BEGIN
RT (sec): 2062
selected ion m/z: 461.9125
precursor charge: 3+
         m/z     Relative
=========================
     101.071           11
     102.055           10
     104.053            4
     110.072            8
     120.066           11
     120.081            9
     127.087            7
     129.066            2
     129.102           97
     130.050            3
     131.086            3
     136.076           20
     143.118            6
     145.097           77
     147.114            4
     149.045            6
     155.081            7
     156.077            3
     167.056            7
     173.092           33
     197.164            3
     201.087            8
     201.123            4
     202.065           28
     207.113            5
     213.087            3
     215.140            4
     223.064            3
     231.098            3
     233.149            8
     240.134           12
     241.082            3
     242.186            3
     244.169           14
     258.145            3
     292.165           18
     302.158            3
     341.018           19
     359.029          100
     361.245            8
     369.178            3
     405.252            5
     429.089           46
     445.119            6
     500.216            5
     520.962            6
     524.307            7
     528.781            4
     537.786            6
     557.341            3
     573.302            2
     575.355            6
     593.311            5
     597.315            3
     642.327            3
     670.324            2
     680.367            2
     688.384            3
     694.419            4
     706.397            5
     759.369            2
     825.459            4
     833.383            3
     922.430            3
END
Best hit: TAEEKMGIYKLT, very strong, 99%
Mods: none; Formula: C61H102N14O20S; Share of listed intensity explained: 28%; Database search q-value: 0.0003; Observed mass: 1382.716 Da
Fragment matches: 102.06 is y1-H2O | 104.05 is M immonium | 120.07 is y1 | 136.08 is Y immonium | 145.10 is a2 | 155.08 is b2-H2O | 173.09 is b2 | 215.14 is y2-H2O | 233.15 is y2 | 361.25 is y3 | 405.25 is internal IYK | 524.31 is y4 | 597.32 is y10-H2O^2 | 694.42 is y6 | 825.46 is y7

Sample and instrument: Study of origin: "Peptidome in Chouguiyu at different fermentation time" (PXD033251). Organism of origin: Siniperca chuatsi. Recorded for this sample: material: fermented fish (Chouguiyu); treatment: spontaneous fermentation; time: 8 days fermentation; extract: peptide extract (0.01 M HCl, ethanol deproteinised). No protease digestion was performed before the peptides were measured. Note that the data were acquired on Q Exactive HF with HCD fragmentation.